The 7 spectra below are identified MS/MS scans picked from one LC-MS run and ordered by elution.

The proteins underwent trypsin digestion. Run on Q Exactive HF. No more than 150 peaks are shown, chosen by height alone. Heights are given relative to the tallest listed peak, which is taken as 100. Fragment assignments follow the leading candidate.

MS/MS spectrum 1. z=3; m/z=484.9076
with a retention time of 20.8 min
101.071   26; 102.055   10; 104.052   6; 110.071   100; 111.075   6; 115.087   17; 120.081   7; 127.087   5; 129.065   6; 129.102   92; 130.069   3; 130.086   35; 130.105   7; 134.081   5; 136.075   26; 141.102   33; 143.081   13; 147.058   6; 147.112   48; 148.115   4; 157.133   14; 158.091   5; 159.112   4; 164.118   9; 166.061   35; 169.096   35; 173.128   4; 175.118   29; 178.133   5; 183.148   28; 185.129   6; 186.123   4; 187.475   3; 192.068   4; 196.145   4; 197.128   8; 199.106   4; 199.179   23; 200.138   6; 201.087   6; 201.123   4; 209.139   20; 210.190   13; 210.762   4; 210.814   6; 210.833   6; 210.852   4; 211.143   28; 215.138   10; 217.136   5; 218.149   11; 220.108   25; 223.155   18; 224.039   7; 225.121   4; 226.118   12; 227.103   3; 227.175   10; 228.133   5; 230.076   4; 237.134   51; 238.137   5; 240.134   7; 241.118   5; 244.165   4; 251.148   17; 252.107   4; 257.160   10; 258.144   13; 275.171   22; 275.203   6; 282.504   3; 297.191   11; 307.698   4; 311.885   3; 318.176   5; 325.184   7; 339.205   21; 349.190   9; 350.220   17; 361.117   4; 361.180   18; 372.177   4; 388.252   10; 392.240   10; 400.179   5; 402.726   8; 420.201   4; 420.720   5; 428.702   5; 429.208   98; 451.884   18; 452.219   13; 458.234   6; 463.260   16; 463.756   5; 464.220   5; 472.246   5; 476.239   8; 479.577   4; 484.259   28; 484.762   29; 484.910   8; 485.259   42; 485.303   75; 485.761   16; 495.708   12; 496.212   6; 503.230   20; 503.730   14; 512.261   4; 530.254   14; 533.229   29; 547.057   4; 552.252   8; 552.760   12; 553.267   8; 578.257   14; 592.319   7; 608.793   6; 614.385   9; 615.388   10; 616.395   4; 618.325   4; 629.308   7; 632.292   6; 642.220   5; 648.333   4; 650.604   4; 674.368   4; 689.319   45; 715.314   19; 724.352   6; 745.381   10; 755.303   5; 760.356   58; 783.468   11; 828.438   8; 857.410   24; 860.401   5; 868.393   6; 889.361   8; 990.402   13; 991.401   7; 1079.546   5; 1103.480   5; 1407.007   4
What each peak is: y1 at 147.112 | y2 at 218.149 | y3 at 349.190 | y4 at 464.220 | y5 at 578.257 | y6 at 715.314 | y7 at 889.361 | y8 at 990.402 | y8++ at 495.708 | y9 at 1103.480 | y9++ at 552.252 | y10++ at 608.793 | y11+++ at 451.884 | b2 at 237.134 | b3 at 350.220 | b9++ at 552.760 | y1-H2O at 129.102 | y1-NH3 at 130.086 | y2-H2O at 200.138 | y2-NH3 at 201.123 | a2 at 209.139 | int NDM at 361.117 | imm M at 104.052 | imm H at 110.071 | imm H isotope at 111.075 | y1-H2O isotope at 130.105 | y1 isotope at 148.115 | b2 isotope at 238.137 | y11+++ isotope at 452.219 | y8++ isotope at 496.212 | b9++ isotope at 553.267 | y8 isotope at 991.401
Call: VHLITC[+71.0371]HNDMAK (prob. 90%)

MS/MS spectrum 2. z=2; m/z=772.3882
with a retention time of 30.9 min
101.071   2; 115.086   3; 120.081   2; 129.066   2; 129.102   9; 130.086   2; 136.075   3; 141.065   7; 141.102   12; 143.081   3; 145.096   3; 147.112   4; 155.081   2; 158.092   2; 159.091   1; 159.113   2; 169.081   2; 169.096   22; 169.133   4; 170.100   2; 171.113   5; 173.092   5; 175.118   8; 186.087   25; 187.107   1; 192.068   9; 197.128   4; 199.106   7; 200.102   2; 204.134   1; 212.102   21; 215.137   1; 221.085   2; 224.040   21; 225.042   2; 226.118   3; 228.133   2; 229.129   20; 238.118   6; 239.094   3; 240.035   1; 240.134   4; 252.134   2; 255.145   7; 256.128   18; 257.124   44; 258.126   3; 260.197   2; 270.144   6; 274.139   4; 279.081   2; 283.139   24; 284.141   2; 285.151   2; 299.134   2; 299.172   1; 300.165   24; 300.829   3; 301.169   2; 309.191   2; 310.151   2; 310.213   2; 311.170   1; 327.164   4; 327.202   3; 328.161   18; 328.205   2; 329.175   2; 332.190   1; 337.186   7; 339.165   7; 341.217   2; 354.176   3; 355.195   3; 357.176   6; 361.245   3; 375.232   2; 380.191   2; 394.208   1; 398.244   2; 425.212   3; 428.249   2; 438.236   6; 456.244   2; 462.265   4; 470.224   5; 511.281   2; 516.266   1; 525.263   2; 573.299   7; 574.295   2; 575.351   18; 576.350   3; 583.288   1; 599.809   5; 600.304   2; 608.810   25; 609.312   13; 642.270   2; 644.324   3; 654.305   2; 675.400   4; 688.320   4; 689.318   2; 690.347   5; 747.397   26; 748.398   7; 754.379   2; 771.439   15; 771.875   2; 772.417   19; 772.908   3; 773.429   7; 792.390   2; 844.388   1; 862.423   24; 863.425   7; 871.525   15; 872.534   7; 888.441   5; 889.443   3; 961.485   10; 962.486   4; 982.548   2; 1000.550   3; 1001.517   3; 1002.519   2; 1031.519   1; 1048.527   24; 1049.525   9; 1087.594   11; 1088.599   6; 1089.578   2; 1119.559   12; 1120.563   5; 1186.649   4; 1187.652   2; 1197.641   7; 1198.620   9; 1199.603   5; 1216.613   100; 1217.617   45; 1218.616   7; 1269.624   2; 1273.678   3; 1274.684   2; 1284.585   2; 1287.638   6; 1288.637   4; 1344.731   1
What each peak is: y1 at 175.118 | y3 at 375.232 | y4 at 462.265 | y5 at 575.351 | y7 at 747.397 | y8 at 862.423 | y9 at 961.485 | y10 at 1048.527 | y11 at 1119.559 | y12 at 1216.613 | y12++ at 608.810 | y13 at 1287.638 | y13++ at 644.324 | b3 at 186.087 | b4 at 257.124 | b5 at 328.161 | b6 at 425.212 | y12-H2O++ at 599.809 | b5-H2O at 310.151 | a3 at 158.092 | a4 at 229.129 | a5 at 300.165 | int GA-CO at 101.071 | int AA-CO at 115.086 | int GA at 129.066 | int AP-CO at 141.102 | int AA at 143.081 | int SV-CO at 159.113 | int AP at 169.096 | int SV at 187.107 | int GAA at 200.102 | int PAS-H2O at 238.118 | int AAP at 240.134 | int PAS at 256.128 | int AAAP at 311.170 | int APAS at 327.164 | int PASV at 355.195 | int PASVD at 470.224 | int AP isotope at 170.100 | b4 isotope at 258.126 | a5 isotope at 301.169 | y5 isotope at 576.350 | y12++ isotope at 609.312 | y7 isotope at 748.398 | y8 isotope at 863.425 | y9 isotope at 962.486 | y10 isotope at 1049.525 | y11 isotope at 1120.563 | y12 isotope at 1217.617 | y12 2nd isotope at 1218.616 | y13 isotope at 1288.637
Call: GGAAAPASVDGDLSTVR (prob. 99%)
Precursor error: -1.3 ppm
Bond coverage: 12 of 16
Apparently also in the isolation window: TATAPVITVDGPSGAGK [z=2] - y1 at 147.112 | b2 at 173.092 | y2 at 204.134 | b3 at 274.139 | y4 at 332.190 | y7 at 573.299 | y8 at 688.320 | y10 at 888.441 | y11 at 1001.517 | y13 at 1197.641

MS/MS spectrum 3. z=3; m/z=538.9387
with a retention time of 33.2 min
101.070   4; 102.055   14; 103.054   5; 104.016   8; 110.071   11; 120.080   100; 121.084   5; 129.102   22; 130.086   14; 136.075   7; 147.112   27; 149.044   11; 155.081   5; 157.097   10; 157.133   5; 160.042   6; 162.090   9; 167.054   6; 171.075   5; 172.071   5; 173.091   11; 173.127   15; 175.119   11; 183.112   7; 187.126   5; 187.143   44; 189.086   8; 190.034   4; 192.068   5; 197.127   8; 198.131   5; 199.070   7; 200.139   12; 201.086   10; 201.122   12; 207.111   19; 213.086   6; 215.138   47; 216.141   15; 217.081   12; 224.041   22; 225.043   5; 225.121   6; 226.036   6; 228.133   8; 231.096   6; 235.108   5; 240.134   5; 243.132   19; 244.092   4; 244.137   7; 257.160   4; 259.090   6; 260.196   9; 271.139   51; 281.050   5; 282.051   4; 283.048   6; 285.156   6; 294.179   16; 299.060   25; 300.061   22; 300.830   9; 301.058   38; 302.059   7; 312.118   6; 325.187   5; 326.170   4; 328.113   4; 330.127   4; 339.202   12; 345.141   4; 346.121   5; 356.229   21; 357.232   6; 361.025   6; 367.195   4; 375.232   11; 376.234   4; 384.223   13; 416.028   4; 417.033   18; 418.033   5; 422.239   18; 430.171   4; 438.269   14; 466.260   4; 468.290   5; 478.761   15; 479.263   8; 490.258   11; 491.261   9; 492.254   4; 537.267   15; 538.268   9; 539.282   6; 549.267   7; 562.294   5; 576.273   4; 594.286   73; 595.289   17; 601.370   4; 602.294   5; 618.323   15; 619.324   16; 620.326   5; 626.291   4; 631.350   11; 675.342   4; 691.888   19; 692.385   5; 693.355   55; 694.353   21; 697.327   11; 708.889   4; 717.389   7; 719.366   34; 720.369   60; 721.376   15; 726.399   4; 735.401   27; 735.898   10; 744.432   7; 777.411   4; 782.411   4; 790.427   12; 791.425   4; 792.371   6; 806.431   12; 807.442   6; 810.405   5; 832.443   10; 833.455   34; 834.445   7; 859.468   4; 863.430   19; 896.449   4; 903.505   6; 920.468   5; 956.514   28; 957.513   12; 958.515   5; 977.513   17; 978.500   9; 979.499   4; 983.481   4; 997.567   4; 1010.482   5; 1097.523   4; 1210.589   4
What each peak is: y1 at 147.112 | y2 at 260.196 | y4 at 468.290 | y5 at 631.350 | y6 at 744.432 | y7 at 859.468 | y8 at 956.514 | y8++ at 478.761 | b2 at 201.122 | y1-H2O at 129.102 | y1-NH3 at 130.086 | b2-H2O at 183.112 | a2 at 173.127 | imm E at 102.055 | imm H at 110.071 | imm Y at 136.075 | y8++ isotope at 479.263 | y8 isotope at 957.513 | y8 2nd isotope at 958.515
Call: LSEEAEPDIYHAIK (prob. 90%)
Precursor error: +0.4 ppm
Bond coverage: 8 of 13

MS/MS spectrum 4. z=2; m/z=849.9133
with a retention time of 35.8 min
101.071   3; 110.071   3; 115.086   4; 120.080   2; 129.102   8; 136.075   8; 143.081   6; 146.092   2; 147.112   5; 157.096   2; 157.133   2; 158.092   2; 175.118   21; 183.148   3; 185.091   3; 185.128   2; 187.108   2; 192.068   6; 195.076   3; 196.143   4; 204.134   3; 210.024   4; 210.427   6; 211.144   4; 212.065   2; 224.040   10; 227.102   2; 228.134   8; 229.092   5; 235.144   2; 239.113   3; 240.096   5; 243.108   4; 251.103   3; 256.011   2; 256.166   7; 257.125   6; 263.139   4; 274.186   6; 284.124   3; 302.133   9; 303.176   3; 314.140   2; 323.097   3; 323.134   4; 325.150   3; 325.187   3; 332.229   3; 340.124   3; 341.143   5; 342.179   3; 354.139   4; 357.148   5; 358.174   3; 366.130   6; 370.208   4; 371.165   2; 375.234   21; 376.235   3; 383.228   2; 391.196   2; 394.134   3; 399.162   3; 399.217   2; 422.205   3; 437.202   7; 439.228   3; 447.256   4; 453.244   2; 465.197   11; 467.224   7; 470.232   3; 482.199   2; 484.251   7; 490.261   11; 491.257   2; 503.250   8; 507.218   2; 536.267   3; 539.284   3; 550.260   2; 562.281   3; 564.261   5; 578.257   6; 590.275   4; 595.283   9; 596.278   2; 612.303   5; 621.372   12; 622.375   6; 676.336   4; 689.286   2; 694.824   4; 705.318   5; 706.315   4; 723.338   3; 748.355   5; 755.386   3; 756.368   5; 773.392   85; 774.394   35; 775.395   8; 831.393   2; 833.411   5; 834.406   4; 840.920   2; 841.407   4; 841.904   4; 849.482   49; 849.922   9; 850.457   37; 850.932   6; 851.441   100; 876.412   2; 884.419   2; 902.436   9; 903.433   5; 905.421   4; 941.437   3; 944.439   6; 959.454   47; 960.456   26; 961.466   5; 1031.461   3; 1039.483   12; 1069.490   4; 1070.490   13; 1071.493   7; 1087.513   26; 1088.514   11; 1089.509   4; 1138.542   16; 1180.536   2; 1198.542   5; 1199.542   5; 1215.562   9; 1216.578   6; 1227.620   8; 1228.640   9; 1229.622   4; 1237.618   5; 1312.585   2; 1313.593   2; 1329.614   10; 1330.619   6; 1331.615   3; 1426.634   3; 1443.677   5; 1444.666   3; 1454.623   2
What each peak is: y1 at 175.118 | y2 at 274.186 | y3 at 375.234 | y4 at 490.261 | y5 at 676.336 | y6 at 773.392 | y7 at 902.436 | y8 at 959.454 | y9 at 1087.513 | y10 at 1215.562 | y11 at 1329.614 | b2 at 143.081 | b3 at 256.166 | b4 at 370.208 | b5 at 484.251 | b6 at 612.303 | y1-NH3 at 158.092 | y6-H2O at 755.386 | y6-NH3 at 756.368 | y7-H2O at 884.419 | y8-H2O at 941.437 | y9-H2O at 1069.490 | y9-NH3 at 1070.490 | y10-NH3 at 1198.542 | y11-NH3 at 1312.585 | y12-NH3 at 1426.634 | b5-NH3 at 467.224 | b6-NH3 at 595.283 | b7-NH3 at 723.338 | a2 at 115.086 | p-NH3++ at 841.407 | int AL-CO at 157.133 | int AL at 185.128 | int EP at 227.102 | int LN at 228.134 | int NN at 229.092 | int NQ at 243.108 | int QQ at 257.125 | int GEP at 284.124 | int LNN at 342.179 | int NNQ at 357.148 | int NQQ at 371.165 | int PWD at 399.162 | int LNNQ at 470.232 | imm Q at 101.071 | y3 isotope at 376.235 | y6 isotope at 774.394 | y6 2nd isotope at 775.395 | p-NH3++ isotope at 841.904 | y7 isotope at 903.433 | y8 isotope at 960.456 | y8 2nd isotope at 961.466 | y9-NH3 isotope at 1071.493 | y9 isotope at 1088.514 | y9 2nd isotope at 1089.509 | y10-NH3 isotope at 1199.542 | y11-NH3 isotope at 1313.593 | y11 isotope at 1330.619 | y11 2nd isotope at 1331.615
Call: AALNNQQGEPWDTVR (prob. 99%)
Precursor error: -0.1 ppm
Bond coverage: 13 of 14

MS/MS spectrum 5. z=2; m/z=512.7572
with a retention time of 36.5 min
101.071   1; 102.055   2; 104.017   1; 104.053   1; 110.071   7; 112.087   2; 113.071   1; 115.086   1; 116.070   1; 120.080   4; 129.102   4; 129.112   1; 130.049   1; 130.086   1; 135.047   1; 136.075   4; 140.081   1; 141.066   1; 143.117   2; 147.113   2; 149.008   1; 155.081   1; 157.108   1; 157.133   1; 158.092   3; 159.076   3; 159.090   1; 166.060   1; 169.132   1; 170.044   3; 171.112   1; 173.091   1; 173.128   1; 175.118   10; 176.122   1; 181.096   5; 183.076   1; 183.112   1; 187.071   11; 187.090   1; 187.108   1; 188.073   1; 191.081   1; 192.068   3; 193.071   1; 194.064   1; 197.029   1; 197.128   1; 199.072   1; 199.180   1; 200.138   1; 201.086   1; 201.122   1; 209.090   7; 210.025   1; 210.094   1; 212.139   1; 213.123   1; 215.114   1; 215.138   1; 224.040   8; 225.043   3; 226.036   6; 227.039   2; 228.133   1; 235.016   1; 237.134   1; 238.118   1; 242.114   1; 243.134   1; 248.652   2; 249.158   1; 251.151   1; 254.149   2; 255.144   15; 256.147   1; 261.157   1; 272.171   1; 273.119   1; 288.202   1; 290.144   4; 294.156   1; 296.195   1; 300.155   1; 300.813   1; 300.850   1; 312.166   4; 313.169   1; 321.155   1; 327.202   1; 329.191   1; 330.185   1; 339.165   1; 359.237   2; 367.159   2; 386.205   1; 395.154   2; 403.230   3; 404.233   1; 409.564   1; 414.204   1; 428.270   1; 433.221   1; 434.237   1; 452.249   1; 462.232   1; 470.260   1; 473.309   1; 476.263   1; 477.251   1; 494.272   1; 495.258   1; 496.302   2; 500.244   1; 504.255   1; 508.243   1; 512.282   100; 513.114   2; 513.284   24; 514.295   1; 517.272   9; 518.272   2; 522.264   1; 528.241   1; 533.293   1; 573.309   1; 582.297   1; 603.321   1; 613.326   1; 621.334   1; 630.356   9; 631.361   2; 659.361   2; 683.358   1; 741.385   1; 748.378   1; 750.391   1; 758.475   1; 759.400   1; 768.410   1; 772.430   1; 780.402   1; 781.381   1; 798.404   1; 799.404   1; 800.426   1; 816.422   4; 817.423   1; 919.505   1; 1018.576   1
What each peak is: y1 at 175.118 | y2 at 290.144 | y3 at 403.230 | y4 at 517.272 | y5 at 630.356 | y6 at 759.400 | y7 at 816.422 | b2 at 209.090 | b4 at 395.154 | b5 at 508.243 | y1-H2O at 157.108 | y1-NH3 at 158.092 | y2-NH3 at 273.119 | y3-NH3 at 386.205 | y4-NH3 at 500.244 | y5-NH3 at 613.326 | y6-H2O at 741.385 | y7-H2O at 798.404 | b2-H2O at 191.081 | b2-NH3 at 192.068 | a2 at 181.096 | a3 at 238.118 | a4 at 367.159 | int GEL at 300.155 | int ELNI at 470.260 | imm Q at 101.071 | imm E at 102.055 | imm R-NH3 at 112.087 | imm R at 129.112 | y1 isotope at 176.122 | b2-NH3 isotope at 193.071 | b2 isotope at 210.094 | y3 isotope at 404.233 | y4 isotope at 518.272 | y5 isotope at 631.361 | y7-H2O isotope at 799.404 | y7 isotope at 817.423
Call: [-17.0265]-QPGELNIDR (prob. 99%)
Precursor error: +1.3 ppm
Bond coverage: 7 of 8

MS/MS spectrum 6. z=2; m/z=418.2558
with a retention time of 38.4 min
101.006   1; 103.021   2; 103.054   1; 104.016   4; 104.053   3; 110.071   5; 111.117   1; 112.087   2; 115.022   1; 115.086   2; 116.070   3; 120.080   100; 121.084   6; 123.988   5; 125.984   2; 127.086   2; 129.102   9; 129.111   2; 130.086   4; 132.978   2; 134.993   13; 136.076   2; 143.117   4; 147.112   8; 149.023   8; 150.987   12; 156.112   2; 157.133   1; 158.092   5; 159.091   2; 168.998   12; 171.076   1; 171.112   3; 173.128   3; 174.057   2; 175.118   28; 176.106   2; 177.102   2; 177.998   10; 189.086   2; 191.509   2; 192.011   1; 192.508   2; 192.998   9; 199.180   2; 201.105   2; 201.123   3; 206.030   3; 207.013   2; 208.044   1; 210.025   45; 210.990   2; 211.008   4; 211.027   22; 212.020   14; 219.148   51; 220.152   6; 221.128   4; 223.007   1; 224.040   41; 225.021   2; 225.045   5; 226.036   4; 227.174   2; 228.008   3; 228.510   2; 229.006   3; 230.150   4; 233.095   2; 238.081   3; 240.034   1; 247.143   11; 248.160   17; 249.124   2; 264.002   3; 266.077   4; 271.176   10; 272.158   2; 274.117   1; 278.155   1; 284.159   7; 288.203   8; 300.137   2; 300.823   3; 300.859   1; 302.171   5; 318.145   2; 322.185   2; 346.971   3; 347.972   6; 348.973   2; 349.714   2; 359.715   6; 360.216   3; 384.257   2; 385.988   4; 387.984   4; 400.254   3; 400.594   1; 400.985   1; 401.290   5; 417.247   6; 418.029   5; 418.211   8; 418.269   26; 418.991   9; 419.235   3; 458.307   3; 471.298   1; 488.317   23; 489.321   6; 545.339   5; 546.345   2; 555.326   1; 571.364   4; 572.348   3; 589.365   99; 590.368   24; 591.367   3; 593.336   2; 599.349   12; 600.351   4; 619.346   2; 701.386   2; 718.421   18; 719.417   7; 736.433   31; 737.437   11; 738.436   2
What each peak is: y1 at 175.118 | y2 at 288.203 | y3 at 401.290 | y4 at 488.317 | y5 at 589.365 | y6 at 736.433 | b2 at 247.143 | y1-NH3 at 158.092 | y2-NH3 at 271.176 | y3-NH3 at 384.257 | y6-H2O at 718.421 | y6-H2O++ at 359.715 | a2 at 219.148 | int TS-H2O at 171.076 | int SL-CO at 173.128 | int TS at 189.086 | int LL-CO at 199.180 | int SL at 201.123 | int FT-CO at 221.128 | int LL at 227.174 | int FT at 249.124 | int TSL-H2O at 284.159 | int TSL at 302.171 | imm R-NH3 at 112.087 | imm F at 120.080 | imm R at 129.111 | imm F isotope at 121.084 | a2 isotope at 220.152 | y6-H2O++ isotope at 360.216 | y4 isotope at 489.321 | y5 isotope at 590.368 | y5 2nd isotope at 591.367 | y6 isotope at 737.437 | y6 2nd isotope at 738.436
Call: VFTSLLR (prob. 99%)
Precursor error: +0.8 ppm
Bond coverage: 6 of 6

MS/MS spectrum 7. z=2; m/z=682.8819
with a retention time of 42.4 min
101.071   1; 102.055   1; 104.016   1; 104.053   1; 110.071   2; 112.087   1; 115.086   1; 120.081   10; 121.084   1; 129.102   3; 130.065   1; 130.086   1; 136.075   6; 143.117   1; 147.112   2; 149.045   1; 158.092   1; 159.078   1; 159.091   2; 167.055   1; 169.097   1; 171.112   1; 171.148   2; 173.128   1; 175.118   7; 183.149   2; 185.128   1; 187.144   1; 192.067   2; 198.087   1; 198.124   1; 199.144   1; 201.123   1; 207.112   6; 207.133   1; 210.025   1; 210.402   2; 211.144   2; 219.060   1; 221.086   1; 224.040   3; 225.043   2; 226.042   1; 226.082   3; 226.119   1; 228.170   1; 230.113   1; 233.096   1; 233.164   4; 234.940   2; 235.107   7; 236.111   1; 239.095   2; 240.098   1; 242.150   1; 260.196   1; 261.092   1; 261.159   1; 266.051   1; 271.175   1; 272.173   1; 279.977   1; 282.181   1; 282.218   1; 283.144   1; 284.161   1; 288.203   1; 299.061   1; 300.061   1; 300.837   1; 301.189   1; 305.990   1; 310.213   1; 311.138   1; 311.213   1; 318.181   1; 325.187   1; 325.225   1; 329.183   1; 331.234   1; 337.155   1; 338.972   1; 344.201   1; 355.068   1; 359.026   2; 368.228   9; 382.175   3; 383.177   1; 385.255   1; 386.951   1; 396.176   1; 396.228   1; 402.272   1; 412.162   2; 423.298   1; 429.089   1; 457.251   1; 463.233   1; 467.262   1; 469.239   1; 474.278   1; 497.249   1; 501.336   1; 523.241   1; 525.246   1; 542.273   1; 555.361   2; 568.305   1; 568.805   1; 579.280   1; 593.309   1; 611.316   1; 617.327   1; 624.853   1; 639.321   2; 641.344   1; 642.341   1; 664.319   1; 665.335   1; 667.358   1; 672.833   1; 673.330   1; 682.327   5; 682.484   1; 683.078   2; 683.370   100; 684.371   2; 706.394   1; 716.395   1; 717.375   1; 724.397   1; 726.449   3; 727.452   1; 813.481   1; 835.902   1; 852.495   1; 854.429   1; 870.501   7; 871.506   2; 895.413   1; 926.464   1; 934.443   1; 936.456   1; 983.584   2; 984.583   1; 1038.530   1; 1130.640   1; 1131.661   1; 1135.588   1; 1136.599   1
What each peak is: y1 at 147.112 | y2 at 260.196 | y3 at 331.234 | y4 at 402.272 | y5 at 501.336 | y7 at 726.449 | y8 at 813.481 | y9 at 870.501 | y10 at 983.584 | b2 at 235.107 | b3 at 382.175 | y1-H2O at 129.102 | y1-NH3 at 130.086 | y9-H2O at 852.495 | a2 at 207.112 | int VAA at 242.150 | int FIG at 318.181 | int PQV at 325.187 | int PQVAA at 467.262 | imm Q at 101.071 | imm F at 120.081 | imm Y at 136.075 | imm F isotope at 121.084 | b2 isotope at 236.111 | b3 isotope at 383.177 | y7 isotope at 727.452 | y9 isotope at 871.506 | y10 isotope at 984.583
Call: AYFIGSPQVAALK (prob. 99%)
Precursor error: -0.5 ppm
Bond coverage: 10 of 12